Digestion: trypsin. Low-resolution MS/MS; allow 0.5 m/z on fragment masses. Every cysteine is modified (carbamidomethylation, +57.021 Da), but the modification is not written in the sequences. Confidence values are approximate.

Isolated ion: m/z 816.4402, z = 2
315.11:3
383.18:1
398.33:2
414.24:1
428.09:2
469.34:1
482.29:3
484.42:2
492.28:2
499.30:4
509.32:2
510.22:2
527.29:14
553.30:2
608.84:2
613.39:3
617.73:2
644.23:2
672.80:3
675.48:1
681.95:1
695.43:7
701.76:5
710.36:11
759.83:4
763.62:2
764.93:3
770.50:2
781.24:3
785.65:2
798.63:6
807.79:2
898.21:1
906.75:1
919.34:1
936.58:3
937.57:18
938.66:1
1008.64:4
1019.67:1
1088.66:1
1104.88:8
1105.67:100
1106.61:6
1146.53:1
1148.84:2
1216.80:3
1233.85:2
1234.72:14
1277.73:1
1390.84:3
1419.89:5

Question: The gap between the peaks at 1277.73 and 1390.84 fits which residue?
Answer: They sit 113.11 apart, and that matches leucine or isoleucine (L/I) (residue mass 113.08).

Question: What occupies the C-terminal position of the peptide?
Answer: Lysine (K)

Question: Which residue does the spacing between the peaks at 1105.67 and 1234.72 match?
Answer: The gap comes to 129.05. The residue that fits is glutamate (E), residue mass 129.04.

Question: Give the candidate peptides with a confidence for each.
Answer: IVGQEPAPNLEEISK(+8), probability 99%

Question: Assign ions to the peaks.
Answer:
398.33 b4
499.30 a5
509.32 b5-H2O
510.22 b5-NH3
527.29 b5
553.30 y10++
613.39 y5
695.43 b7
710.36 y13++
937.57 y8
938.66 y8 M+1
1008.64 y9
1105.67 y10
1106.61 y10 M+1
1148.84 b11
1216.80 y11-H2O
1234.72 y11
1277.73 b12
1390.84 b13
1419.89 y13

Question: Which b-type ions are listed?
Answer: b4, b5, b7, b11, b12 and b13.